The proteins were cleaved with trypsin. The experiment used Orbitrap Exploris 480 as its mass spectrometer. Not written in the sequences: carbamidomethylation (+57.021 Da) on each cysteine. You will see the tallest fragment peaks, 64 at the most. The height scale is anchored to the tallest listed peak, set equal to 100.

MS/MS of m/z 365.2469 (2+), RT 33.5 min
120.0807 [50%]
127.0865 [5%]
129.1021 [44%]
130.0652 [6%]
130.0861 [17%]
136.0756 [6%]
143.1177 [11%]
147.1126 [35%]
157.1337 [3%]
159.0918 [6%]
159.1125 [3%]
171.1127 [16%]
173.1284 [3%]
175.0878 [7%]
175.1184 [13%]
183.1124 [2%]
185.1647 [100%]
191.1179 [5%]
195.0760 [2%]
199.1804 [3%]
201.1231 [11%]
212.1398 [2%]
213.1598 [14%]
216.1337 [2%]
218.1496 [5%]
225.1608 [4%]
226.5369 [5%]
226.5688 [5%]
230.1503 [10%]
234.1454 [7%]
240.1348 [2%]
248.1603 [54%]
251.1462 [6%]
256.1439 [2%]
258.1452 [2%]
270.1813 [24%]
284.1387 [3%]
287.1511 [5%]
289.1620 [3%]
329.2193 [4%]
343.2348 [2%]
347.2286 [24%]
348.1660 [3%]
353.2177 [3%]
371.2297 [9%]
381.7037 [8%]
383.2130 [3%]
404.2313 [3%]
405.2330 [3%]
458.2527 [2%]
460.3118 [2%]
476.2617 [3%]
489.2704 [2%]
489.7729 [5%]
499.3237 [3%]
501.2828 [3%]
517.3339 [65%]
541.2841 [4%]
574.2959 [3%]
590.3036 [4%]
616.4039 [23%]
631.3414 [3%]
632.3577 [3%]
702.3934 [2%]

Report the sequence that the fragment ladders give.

The precursor m/z of 365.2469 at charge 2+ translates to a neutral mass of 728.479 Da.

Beginning at water plus a proton (19.018), read the y ions from the C-terminus:
y1 147.1126: +128.0948 = K
y2 248.1603: +101.0477 = T
y3 347.2286: +99.0683 = V
y4 460.3118: +113.0832 = L/I
y5 517.3339: +57.0221 = G
y6 616.4039: +99.0700 = V
The gap from the last y ion to the whole peptide (MH+) is 113.08, which corresponds to L/I

b ions read from the N-terminal end; the starting point is a proton (1.007):
b2 213.1598: +212.1525 = a gap consistent with L/I + V
b3 270.1813: +57.0215 = G

Spectrum assigned to LVGIVTK (calc. 728.480 Da). Note that the steps do not separate L from I.

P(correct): 0.99
Peak assignments:
y1 +K: 147.1126
y2 +T: 248.1603
y3 +V: 347.2286
y4 +I: 460.3118
y5 +G: 517.3339
y6 +V: 616.4039
b2 +LV: 213.1598
b3 +G: 270.1813
y1-H2O: 129.1021
y1-NH3: 130.0861
y2-H2O: 230.1503
y3-H2O: 329.2193
y5-H2O: 499.3237
a2: 185.1647
int GI-CO: 143.1177
int GI: 171.1127
int VT-CO: 173.1284
int VT-H2O: 183.1124
int VT: 201.1231
int GIVT: 371.2297
Probable co-eluting peptide: FRATNPWAK, 3+, precursor 364.20. Ions: y2 218.1496, y3 404.2313, b4 476.2617, y4 501.2828, b5 590.3036